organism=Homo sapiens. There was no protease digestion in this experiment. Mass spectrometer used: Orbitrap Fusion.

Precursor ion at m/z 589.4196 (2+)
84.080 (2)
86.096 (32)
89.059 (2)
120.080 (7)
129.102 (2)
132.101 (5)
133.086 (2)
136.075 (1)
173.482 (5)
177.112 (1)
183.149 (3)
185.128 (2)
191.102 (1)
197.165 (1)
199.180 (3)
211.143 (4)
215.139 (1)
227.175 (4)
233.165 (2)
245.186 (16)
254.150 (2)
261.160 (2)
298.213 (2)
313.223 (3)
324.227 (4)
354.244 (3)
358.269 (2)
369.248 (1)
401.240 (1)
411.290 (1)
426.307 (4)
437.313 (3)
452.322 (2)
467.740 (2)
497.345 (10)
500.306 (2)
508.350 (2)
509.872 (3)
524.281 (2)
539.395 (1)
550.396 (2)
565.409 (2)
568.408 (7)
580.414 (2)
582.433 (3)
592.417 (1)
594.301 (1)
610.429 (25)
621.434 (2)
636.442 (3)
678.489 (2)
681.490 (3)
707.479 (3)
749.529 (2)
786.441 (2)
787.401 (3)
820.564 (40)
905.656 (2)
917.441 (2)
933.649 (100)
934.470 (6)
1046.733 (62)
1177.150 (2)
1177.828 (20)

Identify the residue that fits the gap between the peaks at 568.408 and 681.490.
The gap amounts to 113.082; the matching residue is leucine or isoleucine (L/I) at residue mass 113.084.

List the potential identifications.
KALLALPLLLL
Posterior probability: 99%

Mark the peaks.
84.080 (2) imm(K-NH3)
86.096 (32) imm(L/I)
89.059 (2) ?
120.080 (7) ?
129.102 (2) ?
132.101 (5) y1
133.086 (2) ?
136.075 (1) ?
173.482 (5) ?
177.112 (1) ?
183.149 (3) internal LP-CO
185.128 (2) internal AL
191.102 (1) ?
197.165 (1) ?
199.180 (3) ?
211.143 (4) internal LP
215.139 (1) ?
227.175 (4) y2-H2O
233.165 (2) ?
245.186 (16) y2
254.150 (2) ?
261.160 (2) ?
298.213 (2) internal ALL
313.223 (3) b3
324.227 (4) internal LPL
354.244 (3) b7++
358.269 (2) y3
369.248 (1) internal ALLA
401.240 (1) ?
411.290 (1) ?
426.307 (4) b4
437.313 (3) internal LPLL
452.322 (2) ?
467.740 (2) ?
497.345 (10) b5
500.306 (2) ?
508.350 (2) ?
509.872 (3) ?
524.281 (2) ?
539.395 (1) ?
550.396 (2) ?
565.409 (2) ?
568.408 (7) y5
580.414 (2) precursor-H2O++
582.433 (3) a6
592.417 (1) b6-H2O
594.301 (1) ?
610.429 (25) b6
621.434 (2) ?
636.442 (3) ?
678.489 (2) ?
681.490 (3) y6
707.479 (3) b7
749.529 (2) ?
786.441 (2) ?
787.401 (3) ?
820.564 (40) b8
905.656 (2) a9
917.441 (2) ?
933.649 (100) b9
934.470 (6) ?
1046.733 (62) b10
1177.150 (2) ?
1177.828 (20) precursor

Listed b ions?
b3, b4, b5, b6, b7, b8, b9 and b10.